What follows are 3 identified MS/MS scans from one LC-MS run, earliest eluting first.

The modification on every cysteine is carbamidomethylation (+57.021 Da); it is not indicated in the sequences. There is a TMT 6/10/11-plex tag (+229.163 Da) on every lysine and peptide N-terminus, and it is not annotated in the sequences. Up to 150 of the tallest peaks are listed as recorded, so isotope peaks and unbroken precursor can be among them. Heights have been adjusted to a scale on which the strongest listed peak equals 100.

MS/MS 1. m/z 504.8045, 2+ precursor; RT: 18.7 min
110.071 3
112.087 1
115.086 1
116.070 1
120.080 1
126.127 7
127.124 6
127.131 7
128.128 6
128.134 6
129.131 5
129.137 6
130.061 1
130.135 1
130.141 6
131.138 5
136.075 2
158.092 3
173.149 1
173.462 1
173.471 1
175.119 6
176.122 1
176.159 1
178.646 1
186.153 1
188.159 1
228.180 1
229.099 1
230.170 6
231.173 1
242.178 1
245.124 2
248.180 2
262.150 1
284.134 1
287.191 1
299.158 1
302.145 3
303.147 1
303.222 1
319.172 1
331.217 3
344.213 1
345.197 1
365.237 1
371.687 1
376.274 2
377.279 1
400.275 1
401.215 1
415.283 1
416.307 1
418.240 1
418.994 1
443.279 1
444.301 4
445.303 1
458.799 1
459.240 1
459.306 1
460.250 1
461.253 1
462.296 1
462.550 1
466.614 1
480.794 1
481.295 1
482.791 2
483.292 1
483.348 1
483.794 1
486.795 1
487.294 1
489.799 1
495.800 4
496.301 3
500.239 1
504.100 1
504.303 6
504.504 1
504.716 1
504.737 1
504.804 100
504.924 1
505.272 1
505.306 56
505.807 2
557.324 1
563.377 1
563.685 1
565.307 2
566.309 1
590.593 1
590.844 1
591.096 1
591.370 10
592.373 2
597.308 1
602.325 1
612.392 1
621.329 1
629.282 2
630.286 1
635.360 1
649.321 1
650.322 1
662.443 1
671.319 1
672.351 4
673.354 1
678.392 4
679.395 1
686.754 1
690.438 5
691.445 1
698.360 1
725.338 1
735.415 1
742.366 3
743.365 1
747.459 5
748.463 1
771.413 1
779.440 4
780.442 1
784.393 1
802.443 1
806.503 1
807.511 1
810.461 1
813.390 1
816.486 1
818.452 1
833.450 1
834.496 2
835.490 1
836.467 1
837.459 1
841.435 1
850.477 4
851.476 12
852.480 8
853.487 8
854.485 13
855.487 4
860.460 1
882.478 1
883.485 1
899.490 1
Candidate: TLFVGSR
Match confidence: near certain, 99%
Next best: none in contention
Intensity explained: 69%
Measured neutral mass: 1007.594 Da
Fragment matches: 504.804 (precursor++) | 505.306 (precursor++ iso1) | 591.370 (b3) | 126.127 (reporter) | 127.131 (reporter) | 175.119 (y1) | 230.170 (tag ion) | 129.137 (reporter) | 130.141 (reporter) | 127.124 (reporter) | 128.128 (reporter) | 128.134 (reporter) | 129.131 (reporter) | 131.138 (reporter) | 747.459 (b5) | 690.438 (b4) | 495.800 (precursor-H2O++) | 444.301 (b2) | 678.392 (y6) | 158.092 (y1-NH3) | 331.217 (b1) | 302.145 (y3-NH3) | 496.301 (precursor-H2O++ iso1) | 592.373 (b3 iso1) | 505.807 (precursor++ iso2) | 565.307 (y5) | 834.496 (b6) | 245.124 (y2-NH3) | 691.445 (b4 iso1) | 748.463 (b5 iso1) | 112.087 (R-NH3 immonium) | 679.395 (y6 iso1) | 120.080 (F immonium) | 563.377 (a3) | 401.215 (y4-NH3) | 418.240 (y4) | 303.222 (a1) | 662.443 (a4) | 445.303 (b2 iso1) | 319.172 (y3) | 416.307 (a2) | 566.309 (y5 iso1) | 816.486 (b6-H2O) | 130.135 (reporter) | 231.173 (tag ion iso1) | 176.122 (y1 iso1) | 303.147 (y3-NH3 iso1) | 262.150 (y2)

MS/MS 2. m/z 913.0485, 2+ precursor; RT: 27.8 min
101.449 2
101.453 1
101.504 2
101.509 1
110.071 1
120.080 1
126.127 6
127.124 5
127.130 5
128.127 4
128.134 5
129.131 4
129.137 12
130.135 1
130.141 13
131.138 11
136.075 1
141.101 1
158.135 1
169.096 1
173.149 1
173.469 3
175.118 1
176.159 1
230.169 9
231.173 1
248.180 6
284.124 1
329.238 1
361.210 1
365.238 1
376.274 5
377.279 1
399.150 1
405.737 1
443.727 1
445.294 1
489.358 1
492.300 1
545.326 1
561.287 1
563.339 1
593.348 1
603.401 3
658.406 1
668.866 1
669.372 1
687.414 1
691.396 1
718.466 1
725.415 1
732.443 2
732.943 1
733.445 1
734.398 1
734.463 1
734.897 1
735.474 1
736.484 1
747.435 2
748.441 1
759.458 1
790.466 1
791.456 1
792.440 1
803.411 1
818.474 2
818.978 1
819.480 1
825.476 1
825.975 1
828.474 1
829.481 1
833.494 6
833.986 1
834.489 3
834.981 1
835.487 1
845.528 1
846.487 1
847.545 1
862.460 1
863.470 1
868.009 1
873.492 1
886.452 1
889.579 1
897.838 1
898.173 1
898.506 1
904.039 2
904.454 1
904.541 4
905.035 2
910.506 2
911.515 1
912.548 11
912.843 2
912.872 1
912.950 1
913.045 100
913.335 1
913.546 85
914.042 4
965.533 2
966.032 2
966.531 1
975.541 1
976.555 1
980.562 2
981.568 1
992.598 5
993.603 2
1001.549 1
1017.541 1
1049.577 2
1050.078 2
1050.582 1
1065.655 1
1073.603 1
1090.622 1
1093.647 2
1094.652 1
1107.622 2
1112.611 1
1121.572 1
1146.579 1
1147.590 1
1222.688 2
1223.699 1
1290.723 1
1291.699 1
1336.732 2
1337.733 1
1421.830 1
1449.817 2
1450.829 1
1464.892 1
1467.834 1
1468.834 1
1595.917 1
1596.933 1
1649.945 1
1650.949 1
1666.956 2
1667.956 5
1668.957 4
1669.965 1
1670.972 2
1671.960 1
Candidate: MKDFIENLK
Match confidence: near certain, 99%
Next best: none in contention
Intensity explained: 72%
Measured neutral mass: 1824.082 Da
Fragment matches: 913.045 (precursor++) | 913.546 (precursor++ iso1) | 130.141 (reporter) | 129.137 (reporter) | 131.138 (reporter) | 230.169 (tag ion) | 833.494 (b3) | 126.127 (reporter) | 127.130 (reporter) | 127.124 (reporter) | 128.134 (reporter) | 376.274 (y1) | 992.598 (y6) | 904.541 (precursor-H2O++ iso1) | 129.131 (reporter) | 128.127 (reporter) | 914.042 (precursor++ iso2) | 603.401 (y3) | 1336.732 (b7) | 1222.688 (b6) | 905.035 (precursor-H2O++ iso2) | 904.039 (precursor-H2O++) | 732.443 (y4) | 993.603 (y6 iso1) | 1093.647 (b5) | 1449.817 (b8) | 980.562 (b4) | 1107.622 (y7) | 489.358 (y2) | 733.445 (internal-KDFI) | 668.866 (b7++) | 1337.733 (b7 iso1) | 718.466 (b2) | 845.528 (y5) | 120.080 (F immonium) | 1450.829 (b8 iso1) | 669.372 (b7++ iso1) | 1223.699 (b6 iso1) | 1464.892 (y8) | 130.135 (reporter) | 361.210 (b1) | 1094.652 (b5 iso1) | 231.173 (tag ion iso1) | 725.415 (b8++) | 981.568 (b4 iso1) | 377.279 (y1 iso1) | 1065.655 (a5)

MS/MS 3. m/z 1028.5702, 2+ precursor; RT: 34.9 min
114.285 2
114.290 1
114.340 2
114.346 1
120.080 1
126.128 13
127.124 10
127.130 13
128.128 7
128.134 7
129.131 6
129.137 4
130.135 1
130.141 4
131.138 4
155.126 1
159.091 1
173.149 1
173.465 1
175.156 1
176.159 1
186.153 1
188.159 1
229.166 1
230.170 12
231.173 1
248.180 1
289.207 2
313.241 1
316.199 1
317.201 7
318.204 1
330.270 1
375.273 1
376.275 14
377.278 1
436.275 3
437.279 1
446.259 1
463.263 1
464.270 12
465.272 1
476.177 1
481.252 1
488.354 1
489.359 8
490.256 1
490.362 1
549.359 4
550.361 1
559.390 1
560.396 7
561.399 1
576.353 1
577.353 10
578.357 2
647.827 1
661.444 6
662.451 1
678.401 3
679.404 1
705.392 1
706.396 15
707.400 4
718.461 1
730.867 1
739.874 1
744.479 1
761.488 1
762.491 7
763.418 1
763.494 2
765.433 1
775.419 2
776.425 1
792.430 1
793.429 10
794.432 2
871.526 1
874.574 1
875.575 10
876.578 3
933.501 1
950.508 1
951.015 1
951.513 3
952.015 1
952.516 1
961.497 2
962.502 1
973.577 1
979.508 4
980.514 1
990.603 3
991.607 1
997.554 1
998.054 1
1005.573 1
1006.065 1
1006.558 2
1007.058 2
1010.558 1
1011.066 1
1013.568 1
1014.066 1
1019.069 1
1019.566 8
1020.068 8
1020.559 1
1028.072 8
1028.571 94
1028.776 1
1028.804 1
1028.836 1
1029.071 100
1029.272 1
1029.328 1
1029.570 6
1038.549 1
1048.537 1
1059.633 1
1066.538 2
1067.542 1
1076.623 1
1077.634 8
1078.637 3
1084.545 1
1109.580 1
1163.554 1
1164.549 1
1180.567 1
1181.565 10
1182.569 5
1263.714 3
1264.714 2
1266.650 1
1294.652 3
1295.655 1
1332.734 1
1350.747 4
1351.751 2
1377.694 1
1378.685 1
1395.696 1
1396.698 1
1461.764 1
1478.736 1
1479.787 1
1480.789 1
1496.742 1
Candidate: SFIESWSDLTTALK
Match confidence: near certain, 99%
Next best: none in contention
Intensity explained: 73%
Measured neutral mass: 2055.126 Da
Fragment matches: 1028.571 (precursor++) | 706.396 (b4) | 376.275 (y1) | 127.130 (reporter) | 126.128 (reporter) | 230.170 (tag ion) | 464.270 (b2) | 127.124 (reporter) | 577.353 (b3) | 1181.565 (b8) | 875.575 (y6) | 793.429 (b5) | 1020.068 (precursor-H2O++ iso1) | 489.359 (y2) | 1019.566 (precursor-H2O++) | 1077.634 (y8) | 128.134 (reporter) | 560.396 (y3) | 762.491 (y5) | 128.128 (reporter) | 317.201 (b1) | 661.444 (y4) | 129.131 (reporter) | 1182.569 (b8 iso1) | 129.137 (reporter) | 1350.747 (y10) | 131.138 (reporter) | 130.141 (reporter) | 549.359 (a3) | 707.400 (b4 iso1) | 979.508 (b6) | 990.603 (y7) | 951.513 (a6) | 436.275 (a2) | 1263.714 (y9) | 1078.637 (y8 iso1) | 1294.652 (b9) | 876.578 (y6 iso1) | 678.401 (a4) | 794.432 (b5 iso1) | 1066.538 (b7) | 1351.751 (y10 iso1) | 961.497 (b6-H2O) | 578.357 (b3 iso1) | 1264.714 (y9 iso1) | 775.419 (b5-H2O) | 289.207 (a1) | 763.494 (y5 iso1) | 1479.787 (y11) | 465.272 (b2 iso1) | 377.278 (y1 iso1) | 765.433 (a5) | 1395.696 (b10) | 1295.655 (b9 iso1) | 980.514 (b6 iso1) | 662.451 (y4 iso1) | 561.399 (y3 iso1) | 991.607 (y7 iso1) | 1067.542 (b7 iso1) | 952.516 (a6 iso1) | 1163.554 (b8-H2O) | 446.259 (b2-H2O) | 490.362 (y2 iso1) | 1396.698 (b10 iso1) | 1480.789 (y11 iso1) | 159.091 (W immonium) | 962.502 (b6-H2O iso1) | 550.361 (a3 iso1) | 679.404 (a4 iso1) | 1377.694 (b10-H2O) | 231.173 (tag ion iso1) | 1478.736 (b11-H2O) | 776.425 (b5-H2O iso1) | 130.135 (reporter) | 318.204 (b1 iso1) | 1332.734 (y10-H2O) | 1266.650 (a9) | 1059.633 (y8-H2O) | 1461.764 (y11-H2O) | 1048.537 (b7-H2O) | 1038.549 (a7) | 744.479 (y5-H2O) | 973.577 (y7-NH3) | 437.279 (a2 iso1) | 1164.549 (b8-H2O iso1) | 1496.742 (b11) | 120.080 (F immonium) | 476.177 (internal-SWSD)

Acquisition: Species sampled: Thermochaetoides thermophila. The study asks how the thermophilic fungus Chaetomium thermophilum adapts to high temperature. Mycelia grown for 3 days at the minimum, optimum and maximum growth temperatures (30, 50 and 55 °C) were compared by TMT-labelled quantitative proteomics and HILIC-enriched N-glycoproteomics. Recorded for this sample: strain: CGMCC 3.17990; material: mycelium; medium: CCM medium; time: 3 days growth; temperature: 30, 50 and 55 °C mixed in one TMT set; fraction: 16. The digesting enzyme was trypsin. Fragmentation was carried out by HCD, with Q Exactive Plus as the instrument.